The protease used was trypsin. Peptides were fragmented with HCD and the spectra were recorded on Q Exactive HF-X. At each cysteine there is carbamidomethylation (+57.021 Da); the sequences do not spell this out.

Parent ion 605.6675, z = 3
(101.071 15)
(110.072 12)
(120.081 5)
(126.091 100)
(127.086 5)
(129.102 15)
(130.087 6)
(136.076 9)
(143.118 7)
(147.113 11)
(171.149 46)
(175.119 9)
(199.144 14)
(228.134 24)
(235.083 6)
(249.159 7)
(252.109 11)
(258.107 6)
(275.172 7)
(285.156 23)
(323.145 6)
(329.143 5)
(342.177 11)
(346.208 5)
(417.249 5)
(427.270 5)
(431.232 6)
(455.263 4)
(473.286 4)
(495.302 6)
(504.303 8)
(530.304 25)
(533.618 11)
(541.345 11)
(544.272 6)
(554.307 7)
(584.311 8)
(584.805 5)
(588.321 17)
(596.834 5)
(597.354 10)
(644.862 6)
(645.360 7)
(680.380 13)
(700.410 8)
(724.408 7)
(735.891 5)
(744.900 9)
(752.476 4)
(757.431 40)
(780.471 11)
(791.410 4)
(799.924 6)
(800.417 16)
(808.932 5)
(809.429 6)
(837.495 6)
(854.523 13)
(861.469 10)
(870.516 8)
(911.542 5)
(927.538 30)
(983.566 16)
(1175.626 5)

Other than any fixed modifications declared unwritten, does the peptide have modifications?
Yep: acetylation on K11.

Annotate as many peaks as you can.
147.113 (y1 +K); 275.172 (y3 +GA); 346.208 (y4 +A); 417.249 (y5 +A); 554.307 (y6 +H); 724.408 (y7 +K[Acetyl]); 861.469 (y8 +H); 431.232 (y8++); 1175.626 (y11 +TNV); 588.321 (y11++); 644.862 (y12++ +L); 680.380 (y13++ +A); 744.900 (y14++ +E); 808.932 (y15++ +Q); 199.144 (b2 +VV); 129.102 (y1-H2O); 130.087 (y1-NH3); 735.891 (y14-H2O++); 799.924 (y15-H2O++); 800.417 (y15-NH3++); 171.149 (a2); 329.143 (internal-QEA); 101.071 (imm Q); 110.072 (imm H); 126.091 (imm K(ac)-NH3); 143.118 (imm K(ac)); 645.360 (y12++ isotope); 809.429 (y15++ isotope)

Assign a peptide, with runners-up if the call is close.
VVQEALTNVHK[Acetyl]HAAGAK (secure)

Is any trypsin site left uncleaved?
None.

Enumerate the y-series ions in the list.
y1, y3, y4, y5, y6, y7, y8, y11, y12, y13, y14 and y15.